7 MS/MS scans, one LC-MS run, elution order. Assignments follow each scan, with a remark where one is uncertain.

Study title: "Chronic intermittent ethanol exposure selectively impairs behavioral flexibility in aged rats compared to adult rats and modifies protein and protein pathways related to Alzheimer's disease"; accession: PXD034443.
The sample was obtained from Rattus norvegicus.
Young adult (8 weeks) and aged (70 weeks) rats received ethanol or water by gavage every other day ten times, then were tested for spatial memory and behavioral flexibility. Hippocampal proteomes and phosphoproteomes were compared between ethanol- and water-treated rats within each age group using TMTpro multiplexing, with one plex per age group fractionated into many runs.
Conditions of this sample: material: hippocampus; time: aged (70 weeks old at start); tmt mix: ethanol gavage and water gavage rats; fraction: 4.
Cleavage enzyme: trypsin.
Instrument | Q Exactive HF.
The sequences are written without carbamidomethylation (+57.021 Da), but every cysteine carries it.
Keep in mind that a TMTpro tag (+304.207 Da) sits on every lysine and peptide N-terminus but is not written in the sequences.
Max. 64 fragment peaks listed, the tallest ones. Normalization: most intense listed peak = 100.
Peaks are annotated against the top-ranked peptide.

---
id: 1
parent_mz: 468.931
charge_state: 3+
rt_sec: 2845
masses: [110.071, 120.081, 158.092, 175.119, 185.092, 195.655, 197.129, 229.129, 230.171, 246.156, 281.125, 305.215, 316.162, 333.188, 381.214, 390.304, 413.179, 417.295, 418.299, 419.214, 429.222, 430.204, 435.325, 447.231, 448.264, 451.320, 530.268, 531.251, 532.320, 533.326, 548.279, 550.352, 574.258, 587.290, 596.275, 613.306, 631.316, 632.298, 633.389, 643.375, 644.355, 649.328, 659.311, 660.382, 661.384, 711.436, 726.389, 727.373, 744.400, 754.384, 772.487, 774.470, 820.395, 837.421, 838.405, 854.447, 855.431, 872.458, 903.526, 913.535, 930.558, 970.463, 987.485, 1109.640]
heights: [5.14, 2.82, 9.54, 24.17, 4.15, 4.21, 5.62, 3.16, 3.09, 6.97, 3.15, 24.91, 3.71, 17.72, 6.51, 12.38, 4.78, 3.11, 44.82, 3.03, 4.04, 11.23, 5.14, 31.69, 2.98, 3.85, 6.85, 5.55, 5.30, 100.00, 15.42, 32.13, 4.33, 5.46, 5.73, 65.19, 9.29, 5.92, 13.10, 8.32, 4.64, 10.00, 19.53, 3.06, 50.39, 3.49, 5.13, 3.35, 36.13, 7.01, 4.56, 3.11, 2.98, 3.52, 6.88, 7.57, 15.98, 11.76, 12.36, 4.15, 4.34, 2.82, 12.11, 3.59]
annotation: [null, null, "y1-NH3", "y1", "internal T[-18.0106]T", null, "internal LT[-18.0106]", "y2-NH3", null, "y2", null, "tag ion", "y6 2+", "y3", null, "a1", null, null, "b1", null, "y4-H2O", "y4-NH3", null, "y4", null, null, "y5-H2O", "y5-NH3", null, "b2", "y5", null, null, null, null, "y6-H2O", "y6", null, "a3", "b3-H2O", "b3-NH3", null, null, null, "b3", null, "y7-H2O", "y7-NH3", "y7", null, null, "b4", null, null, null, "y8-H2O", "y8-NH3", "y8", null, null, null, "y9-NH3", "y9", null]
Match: LDQLT[-18.0106]TNSAR
Probability correct: 0.70

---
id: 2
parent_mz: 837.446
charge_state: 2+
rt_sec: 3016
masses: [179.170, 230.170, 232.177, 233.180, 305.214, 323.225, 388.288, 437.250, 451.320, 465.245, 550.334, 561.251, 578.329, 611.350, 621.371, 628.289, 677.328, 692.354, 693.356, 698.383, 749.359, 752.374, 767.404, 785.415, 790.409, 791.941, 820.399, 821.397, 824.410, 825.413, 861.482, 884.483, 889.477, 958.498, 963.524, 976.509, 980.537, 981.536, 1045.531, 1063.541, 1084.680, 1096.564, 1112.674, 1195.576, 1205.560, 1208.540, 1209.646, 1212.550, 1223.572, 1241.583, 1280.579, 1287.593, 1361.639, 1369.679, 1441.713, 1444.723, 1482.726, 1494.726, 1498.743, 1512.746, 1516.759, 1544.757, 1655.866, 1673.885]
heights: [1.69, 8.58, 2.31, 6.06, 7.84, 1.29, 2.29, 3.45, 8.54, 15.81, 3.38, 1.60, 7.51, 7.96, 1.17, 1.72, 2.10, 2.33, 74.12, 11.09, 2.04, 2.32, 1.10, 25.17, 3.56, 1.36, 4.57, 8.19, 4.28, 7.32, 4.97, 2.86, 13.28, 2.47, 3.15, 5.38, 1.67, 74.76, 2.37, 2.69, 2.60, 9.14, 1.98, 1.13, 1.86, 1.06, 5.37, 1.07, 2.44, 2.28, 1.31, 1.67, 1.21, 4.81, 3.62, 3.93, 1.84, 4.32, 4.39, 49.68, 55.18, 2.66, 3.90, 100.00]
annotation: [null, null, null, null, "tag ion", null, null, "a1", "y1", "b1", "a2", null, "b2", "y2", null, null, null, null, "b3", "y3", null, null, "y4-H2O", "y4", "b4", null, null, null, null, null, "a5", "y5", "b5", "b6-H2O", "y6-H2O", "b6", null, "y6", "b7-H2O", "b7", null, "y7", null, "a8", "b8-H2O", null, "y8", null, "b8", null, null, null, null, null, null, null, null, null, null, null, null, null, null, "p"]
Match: CLDPVSSCK
Probability correct: 0.99
Specificity: one end was not made by the enzyme; Order not shown by the fragments: none

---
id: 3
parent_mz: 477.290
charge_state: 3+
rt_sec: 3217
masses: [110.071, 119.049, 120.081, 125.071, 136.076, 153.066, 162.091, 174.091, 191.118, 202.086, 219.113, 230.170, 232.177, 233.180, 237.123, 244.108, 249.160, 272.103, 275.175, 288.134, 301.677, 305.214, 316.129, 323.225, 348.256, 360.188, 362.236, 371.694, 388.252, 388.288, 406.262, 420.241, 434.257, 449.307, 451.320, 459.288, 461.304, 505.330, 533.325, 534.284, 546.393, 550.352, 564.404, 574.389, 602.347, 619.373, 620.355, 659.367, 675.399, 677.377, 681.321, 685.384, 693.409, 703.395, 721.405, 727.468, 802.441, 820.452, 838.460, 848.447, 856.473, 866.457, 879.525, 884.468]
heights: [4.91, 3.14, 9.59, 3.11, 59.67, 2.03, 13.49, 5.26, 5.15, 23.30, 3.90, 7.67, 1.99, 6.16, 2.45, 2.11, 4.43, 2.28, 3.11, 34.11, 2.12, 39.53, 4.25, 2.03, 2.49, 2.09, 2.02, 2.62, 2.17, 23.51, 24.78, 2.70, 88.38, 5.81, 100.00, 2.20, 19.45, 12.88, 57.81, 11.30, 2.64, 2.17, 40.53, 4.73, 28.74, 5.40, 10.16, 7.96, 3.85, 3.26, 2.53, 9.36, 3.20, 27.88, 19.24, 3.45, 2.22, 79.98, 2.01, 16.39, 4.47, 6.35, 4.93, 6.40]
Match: not identified

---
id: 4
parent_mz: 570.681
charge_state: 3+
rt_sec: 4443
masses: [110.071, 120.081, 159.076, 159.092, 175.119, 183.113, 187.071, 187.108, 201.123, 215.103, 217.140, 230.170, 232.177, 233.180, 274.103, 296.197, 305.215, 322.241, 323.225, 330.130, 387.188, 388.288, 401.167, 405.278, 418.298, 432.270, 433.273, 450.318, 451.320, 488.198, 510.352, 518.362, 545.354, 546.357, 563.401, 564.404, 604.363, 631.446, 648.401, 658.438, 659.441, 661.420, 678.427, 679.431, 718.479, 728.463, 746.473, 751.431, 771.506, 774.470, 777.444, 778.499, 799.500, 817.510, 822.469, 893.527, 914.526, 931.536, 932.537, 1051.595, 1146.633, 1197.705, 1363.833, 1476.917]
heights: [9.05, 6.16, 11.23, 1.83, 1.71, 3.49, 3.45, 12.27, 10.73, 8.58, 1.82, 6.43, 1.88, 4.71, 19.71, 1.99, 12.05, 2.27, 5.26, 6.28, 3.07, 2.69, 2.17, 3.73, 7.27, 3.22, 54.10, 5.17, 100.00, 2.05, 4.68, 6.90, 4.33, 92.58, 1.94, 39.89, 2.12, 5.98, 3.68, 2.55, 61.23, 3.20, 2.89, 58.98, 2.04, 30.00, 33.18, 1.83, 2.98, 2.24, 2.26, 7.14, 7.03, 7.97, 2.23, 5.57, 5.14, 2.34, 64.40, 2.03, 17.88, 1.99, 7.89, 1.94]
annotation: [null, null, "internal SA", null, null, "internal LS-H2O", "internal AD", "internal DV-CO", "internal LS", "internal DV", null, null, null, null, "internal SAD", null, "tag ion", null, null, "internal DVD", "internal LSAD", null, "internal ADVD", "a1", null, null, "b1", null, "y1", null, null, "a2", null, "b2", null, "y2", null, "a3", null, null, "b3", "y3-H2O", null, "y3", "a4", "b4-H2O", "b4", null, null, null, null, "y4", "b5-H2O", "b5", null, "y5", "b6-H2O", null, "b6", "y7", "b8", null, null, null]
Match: QLLSADVDIK
Probability correct: 0.99
Specificity: one end was not made by the enzyme; Order not shown by the fragments: none

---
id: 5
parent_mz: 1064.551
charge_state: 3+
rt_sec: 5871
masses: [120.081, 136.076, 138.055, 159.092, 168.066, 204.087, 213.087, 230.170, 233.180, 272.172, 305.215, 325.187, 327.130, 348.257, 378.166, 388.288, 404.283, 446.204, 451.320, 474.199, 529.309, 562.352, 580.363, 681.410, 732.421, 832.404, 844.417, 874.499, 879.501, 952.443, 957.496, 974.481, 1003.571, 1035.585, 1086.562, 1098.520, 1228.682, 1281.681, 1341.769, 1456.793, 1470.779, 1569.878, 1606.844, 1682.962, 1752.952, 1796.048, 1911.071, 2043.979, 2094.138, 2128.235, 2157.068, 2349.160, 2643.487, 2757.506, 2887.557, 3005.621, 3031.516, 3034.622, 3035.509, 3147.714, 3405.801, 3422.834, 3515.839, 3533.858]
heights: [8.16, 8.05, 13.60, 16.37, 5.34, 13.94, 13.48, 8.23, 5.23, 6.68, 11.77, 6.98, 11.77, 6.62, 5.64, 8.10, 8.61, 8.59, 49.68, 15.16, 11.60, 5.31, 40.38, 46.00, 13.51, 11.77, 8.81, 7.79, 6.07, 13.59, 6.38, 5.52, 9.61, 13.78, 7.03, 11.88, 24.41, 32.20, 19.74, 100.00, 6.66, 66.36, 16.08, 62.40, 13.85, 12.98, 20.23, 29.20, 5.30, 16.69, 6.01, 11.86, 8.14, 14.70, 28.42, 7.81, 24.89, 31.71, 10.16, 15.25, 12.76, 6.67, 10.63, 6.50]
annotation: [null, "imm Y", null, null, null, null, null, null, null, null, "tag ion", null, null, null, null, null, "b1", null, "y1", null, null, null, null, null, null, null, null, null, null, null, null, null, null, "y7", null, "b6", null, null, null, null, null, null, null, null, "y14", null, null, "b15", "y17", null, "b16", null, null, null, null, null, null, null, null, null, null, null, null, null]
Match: VYCENQPMLPIGLSDIPGEAMVK with a sodium ion in place of a proton (+21.982 Da); the site is not settled
Probability correct: 0.40

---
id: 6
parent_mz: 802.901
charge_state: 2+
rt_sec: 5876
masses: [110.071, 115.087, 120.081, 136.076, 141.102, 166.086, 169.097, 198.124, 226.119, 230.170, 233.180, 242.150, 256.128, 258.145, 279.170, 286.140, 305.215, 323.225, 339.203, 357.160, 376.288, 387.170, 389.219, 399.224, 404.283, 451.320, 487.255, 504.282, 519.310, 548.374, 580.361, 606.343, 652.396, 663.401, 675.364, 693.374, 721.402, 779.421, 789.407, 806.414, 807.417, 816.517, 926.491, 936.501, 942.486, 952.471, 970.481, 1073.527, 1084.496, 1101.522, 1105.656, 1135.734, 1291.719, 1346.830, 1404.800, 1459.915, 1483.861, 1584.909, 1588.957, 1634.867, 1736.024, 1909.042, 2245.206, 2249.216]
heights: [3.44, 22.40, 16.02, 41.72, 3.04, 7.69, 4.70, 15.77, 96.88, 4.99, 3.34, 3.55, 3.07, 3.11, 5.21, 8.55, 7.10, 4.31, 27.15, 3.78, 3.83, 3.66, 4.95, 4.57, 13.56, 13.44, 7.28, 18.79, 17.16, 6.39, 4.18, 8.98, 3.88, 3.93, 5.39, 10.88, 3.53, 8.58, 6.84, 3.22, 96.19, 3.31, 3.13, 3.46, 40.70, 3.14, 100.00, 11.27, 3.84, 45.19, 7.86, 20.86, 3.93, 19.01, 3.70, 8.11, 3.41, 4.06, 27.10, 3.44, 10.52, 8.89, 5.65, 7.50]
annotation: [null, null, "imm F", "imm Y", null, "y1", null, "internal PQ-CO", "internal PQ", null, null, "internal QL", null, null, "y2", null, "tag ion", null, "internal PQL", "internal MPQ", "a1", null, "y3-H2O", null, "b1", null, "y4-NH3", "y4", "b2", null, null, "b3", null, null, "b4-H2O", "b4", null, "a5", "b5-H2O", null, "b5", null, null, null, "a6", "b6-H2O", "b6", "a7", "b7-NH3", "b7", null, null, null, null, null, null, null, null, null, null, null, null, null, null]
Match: VDSSNYMPQLF
Probability correct: 0.95
Order not shown by the fragments: P8-Q9

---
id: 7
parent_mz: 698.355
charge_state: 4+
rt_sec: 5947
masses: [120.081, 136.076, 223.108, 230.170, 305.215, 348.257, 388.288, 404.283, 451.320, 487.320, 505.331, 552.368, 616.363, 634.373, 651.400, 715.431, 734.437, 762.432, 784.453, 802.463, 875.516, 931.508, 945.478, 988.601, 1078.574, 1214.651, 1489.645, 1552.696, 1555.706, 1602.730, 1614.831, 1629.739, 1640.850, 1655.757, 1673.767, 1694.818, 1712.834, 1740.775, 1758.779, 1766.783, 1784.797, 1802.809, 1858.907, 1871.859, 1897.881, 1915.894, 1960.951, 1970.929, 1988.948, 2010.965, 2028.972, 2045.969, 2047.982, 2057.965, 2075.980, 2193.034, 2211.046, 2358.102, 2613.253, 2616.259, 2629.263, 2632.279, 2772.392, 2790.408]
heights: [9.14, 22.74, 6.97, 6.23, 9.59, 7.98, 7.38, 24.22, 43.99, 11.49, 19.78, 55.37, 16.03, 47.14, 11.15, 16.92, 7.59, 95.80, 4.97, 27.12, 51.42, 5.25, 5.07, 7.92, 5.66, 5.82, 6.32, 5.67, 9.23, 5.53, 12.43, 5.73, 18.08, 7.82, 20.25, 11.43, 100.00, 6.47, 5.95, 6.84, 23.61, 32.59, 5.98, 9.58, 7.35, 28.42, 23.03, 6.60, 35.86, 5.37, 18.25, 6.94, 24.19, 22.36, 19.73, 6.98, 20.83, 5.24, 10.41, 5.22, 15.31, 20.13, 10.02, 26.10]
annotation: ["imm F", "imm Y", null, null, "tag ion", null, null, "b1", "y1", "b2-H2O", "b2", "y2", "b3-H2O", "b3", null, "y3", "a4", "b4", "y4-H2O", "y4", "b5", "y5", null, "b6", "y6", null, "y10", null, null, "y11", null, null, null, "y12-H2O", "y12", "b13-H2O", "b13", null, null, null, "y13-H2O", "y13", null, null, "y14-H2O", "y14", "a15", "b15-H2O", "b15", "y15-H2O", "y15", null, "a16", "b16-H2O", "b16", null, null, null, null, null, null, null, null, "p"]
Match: VTEQLIEAISNGDFESYTK, carrying a calcium ion in place of two protons (+37.947 Da) at an undetermined site
Probability correct: 0.90